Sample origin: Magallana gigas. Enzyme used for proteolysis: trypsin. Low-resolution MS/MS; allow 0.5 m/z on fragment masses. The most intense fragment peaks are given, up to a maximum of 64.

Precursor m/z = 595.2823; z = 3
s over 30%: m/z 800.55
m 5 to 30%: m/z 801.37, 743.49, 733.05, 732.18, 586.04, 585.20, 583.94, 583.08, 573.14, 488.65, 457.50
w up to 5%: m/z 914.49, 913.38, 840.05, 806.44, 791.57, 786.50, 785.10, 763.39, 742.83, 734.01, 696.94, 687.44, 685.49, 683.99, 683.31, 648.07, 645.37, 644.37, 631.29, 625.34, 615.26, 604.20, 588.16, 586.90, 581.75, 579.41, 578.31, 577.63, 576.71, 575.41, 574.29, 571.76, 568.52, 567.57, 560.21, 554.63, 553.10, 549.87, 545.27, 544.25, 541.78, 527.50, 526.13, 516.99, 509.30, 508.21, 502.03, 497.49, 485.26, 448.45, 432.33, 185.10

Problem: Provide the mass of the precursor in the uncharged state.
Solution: 1782.825 Da; that is (m/z − 1.00728) times 3.

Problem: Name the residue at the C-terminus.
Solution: Arginine, written R.

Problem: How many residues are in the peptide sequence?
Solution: It has 16 residues.

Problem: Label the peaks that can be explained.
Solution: 806.44 [y7], 432.33 [y8^2+ +G], 488.65 [y9^2+ +I], 685.49 [y12^2+ +YTE], 457.50 [y12^3+], 742.83 [y13^2+ +D], 800.55 [y14^2+ +D], 578.31 [b5], 560.21 [b5-18]

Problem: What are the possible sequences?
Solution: {"AIDDYTEIGSDSVKDR": "99%"}

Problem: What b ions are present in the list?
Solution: b5.

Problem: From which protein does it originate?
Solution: Uncharacterized protein (CGI_10026415, K1QXX6), residues 232 to 247; number of other genes with the same peptide: 3.